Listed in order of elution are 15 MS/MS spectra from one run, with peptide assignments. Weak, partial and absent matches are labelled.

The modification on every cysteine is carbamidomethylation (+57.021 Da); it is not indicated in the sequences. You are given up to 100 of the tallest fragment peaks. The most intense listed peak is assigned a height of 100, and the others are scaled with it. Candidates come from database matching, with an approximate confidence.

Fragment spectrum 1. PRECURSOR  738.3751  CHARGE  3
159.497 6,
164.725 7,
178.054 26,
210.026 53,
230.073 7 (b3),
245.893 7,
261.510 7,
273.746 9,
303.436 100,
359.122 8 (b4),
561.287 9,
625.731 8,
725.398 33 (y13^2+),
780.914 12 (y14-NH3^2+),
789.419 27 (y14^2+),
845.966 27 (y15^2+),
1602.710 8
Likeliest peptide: DGGEYIQGGQGPPRQPFRPR isolated at M+1
Assignment confidence: 90%

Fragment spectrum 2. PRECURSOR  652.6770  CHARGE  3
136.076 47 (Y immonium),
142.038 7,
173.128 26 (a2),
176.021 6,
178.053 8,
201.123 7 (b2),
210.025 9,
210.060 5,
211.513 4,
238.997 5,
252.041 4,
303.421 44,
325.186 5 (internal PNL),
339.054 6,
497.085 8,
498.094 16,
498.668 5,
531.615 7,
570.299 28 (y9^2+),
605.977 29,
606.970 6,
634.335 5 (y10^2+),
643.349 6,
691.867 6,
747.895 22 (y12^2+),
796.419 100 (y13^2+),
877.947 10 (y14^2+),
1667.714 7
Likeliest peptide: SLYPNLQPTQEQQRPR isolated at M+1
Assignment confidence: 90%

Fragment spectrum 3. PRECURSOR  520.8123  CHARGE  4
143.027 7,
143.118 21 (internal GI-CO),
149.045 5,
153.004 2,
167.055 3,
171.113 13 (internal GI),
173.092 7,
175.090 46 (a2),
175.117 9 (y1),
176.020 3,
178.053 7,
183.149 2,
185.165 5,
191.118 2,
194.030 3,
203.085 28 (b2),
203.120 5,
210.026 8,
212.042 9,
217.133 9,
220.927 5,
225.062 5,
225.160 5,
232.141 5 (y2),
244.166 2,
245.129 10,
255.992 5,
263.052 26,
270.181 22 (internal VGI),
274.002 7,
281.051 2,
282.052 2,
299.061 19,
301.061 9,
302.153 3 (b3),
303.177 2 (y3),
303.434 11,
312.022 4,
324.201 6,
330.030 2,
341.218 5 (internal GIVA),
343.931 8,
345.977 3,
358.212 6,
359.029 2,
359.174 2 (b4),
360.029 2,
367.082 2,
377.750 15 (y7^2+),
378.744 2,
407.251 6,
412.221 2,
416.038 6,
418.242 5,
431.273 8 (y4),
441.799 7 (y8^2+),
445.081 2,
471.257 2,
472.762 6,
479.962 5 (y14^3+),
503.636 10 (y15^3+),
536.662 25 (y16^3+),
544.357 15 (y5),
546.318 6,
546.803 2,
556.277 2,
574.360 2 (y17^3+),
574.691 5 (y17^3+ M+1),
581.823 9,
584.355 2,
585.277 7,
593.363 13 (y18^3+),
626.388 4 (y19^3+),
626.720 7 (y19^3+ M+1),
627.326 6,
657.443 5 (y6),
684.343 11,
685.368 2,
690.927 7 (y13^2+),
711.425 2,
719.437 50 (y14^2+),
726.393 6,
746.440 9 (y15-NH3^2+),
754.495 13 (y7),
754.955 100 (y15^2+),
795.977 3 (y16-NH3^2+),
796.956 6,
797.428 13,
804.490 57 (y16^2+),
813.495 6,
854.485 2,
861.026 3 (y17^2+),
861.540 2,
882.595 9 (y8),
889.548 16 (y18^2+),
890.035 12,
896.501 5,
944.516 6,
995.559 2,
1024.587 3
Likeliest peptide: AMVGIVAGGGRIDKPILKAGR isolated at M+1
Assignment confidence: 99%

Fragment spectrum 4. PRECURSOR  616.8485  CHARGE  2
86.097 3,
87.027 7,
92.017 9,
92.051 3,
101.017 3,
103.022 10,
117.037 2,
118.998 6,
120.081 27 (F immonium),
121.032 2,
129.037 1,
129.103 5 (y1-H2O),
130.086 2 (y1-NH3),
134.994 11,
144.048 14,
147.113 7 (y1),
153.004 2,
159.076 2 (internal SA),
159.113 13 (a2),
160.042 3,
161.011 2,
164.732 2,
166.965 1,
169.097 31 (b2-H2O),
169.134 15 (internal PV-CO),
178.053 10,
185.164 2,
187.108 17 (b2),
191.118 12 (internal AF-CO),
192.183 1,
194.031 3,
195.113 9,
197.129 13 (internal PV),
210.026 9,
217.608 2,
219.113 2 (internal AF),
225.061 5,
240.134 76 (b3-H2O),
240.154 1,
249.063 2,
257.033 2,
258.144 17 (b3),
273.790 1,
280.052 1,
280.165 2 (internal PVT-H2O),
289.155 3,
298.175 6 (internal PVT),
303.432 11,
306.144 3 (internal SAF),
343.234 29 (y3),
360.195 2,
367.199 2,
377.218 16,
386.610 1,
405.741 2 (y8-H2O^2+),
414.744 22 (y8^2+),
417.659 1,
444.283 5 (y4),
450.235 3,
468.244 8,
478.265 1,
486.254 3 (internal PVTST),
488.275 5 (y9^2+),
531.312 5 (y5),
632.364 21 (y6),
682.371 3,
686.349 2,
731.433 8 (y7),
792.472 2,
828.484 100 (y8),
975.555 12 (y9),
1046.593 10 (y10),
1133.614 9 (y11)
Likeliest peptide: VSAFPVTSTPVK
Assignment confidence: 99%

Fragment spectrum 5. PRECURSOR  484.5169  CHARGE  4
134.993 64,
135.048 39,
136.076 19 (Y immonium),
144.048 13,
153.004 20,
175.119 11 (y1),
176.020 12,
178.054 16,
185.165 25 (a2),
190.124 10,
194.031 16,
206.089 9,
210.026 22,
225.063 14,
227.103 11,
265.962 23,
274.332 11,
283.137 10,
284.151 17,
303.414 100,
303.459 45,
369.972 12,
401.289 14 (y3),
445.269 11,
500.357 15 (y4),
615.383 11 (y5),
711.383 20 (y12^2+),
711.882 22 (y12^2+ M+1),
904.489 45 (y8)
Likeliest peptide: LVDGKPEYKGTMDVLLR isolated at M+1
Assignment confidence: 90%

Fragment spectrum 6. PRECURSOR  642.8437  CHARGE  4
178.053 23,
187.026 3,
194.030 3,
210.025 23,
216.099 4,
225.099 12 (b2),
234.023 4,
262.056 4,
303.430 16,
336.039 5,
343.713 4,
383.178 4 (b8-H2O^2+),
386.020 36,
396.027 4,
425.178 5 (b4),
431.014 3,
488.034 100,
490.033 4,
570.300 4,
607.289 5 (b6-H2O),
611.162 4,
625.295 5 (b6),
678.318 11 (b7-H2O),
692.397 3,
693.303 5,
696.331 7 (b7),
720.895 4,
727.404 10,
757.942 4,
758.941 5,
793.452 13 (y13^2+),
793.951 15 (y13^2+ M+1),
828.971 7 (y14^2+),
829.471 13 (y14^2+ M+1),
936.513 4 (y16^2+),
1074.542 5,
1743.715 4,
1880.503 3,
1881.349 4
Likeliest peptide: SHAELSASQAALEKEHEFITKIK isolated at M+1
Assignment confidence: 90%

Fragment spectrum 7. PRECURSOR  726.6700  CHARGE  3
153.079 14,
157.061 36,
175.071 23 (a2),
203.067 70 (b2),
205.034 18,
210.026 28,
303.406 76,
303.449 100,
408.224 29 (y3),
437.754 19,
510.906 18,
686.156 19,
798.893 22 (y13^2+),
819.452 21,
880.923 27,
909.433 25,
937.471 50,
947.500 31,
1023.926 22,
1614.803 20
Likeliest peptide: SDTGGYFGLTHQDDFKNFK isolated at M+1
Assignment confidence: 60%

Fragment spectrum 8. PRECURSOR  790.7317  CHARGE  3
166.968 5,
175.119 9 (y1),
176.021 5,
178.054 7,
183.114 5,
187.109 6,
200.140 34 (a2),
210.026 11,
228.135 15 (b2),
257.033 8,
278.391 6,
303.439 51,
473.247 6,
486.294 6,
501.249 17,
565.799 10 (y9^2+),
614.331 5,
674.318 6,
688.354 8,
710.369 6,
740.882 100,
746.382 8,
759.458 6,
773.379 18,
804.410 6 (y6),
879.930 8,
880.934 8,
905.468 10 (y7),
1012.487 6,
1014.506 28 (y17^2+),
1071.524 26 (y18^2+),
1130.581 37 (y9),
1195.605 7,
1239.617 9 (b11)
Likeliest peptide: NINPNSRNDLTPQTMQWAIR isolated at M+1
Assignment confidence: 90%

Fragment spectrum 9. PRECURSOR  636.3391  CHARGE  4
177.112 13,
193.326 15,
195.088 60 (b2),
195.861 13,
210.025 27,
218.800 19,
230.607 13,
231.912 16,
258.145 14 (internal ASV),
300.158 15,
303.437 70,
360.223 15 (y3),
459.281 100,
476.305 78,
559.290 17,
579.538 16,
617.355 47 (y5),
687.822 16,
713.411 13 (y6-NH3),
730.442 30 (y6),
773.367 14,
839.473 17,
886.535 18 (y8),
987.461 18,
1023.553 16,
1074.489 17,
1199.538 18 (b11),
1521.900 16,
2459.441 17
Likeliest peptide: GHGTFVEDENIKASVAGVIEKVNK isolated at M+1
Assignment confidence: 90%

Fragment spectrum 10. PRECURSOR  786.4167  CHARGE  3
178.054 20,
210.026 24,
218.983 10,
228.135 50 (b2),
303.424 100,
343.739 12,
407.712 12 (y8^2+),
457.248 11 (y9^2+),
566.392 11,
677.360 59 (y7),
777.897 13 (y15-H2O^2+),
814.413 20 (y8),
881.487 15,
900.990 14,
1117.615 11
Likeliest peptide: LNLSQLDPKTFADVHSSGLASR isolated at M+1
Assignment confidence: 60%

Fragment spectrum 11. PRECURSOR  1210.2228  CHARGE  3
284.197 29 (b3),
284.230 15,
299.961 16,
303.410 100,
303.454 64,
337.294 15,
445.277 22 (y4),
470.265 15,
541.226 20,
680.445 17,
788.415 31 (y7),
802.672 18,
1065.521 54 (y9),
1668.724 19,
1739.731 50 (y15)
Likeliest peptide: VALWYEKDNLQNIGNEADDDEENYDLDNLAK isolated at M+2
Assignment confidence: 55%

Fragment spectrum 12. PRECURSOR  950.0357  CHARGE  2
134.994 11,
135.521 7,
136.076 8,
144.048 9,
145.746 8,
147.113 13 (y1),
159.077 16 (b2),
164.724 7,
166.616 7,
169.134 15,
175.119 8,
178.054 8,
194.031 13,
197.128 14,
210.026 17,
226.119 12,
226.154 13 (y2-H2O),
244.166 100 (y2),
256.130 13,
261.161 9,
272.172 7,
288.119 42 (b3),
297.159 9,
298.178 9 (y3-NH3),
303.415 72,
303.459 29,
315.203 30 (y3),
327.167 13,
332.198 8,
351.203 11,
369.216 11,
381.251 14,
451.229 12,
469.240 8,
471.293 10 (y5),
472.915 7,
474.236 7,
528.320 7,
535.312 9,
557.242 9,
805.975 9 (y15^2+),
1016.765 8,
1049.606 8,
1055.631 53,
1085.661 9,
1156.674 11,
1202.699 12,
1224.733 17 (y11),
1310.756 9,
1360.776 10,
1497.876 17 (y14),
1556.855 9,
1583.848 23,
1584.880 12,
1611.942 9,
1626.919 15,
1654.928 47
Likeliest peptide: SAEISSVLEERILGVAPK isolated at M+1
Assignment confidence: 90%

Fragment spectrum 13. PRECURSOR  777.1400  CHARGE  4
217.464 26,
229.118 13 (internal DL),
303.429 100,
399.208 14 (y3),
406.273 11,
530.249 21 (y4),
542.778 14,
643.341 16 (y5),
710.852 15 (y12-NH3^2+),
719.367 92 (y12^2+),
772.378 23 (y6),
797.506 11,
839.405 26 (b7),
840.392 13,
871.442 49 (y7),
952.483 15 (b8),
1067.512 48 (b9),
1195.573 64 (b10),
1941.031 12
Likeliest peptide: FTYRGVDLDQLLDMPNNQLVELMHSR isolated at M+1
Assignment confidence: 90%

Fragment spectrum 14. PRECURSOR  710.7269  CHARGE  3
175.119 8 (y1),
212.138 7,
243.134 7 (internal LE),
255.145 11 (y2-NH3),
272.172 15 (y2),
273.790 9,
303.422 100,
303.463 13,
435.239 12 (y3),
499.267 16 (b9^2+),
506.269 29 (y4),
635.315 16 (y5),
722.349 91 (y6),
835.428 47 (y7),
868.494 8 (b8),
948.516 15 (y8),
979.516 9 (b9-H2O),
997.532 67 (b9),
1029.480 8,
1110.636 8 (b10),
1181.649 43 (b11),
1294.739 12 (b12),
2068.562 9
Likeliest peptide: EAAIRDVLELALLSEAYPR isolated at M+1
Assignment confidence: 99%

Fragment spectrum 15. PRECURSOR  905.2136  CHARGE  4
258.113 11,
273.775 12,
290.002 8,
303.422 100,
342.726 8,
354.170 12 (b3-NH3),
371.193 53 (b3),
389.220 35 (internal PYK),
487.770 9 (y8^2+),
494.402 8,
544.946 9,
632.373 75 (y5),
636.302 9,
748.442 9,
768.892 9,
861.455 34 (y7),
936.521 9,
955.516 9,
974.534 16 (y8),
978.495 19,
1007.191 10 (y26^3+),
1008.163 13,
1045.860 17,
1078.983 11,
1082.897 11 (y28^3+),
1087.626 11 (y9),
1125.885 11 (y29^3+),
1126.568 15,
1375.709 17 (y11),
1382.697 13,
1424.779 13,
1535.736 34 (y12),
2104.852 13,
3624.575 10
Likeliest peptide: IQELNSGIGELRQLLSCAVCCQLLNDPYKPK isolated at M+1
Assignment confidence: 80%
Alternatives: IQELN[+0.9840]SGIGELRQLLSCAVCCQLLNDPYKPK 5%
Deamidation and a 13C precursor both add about 1 Da.

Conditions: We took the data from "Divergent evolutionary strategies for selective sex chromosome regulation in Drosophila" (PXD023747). Sample: Drosophila virilis. Recorded for this sample: treatment: FLAG pull-down of MSL2vir-FLAG; extract: anti-FLAG affinity purification, on-bead tryptic digest. Digestion enzyme: trypsin. Instrument: Q Exactive HF (fragmentation by HCD).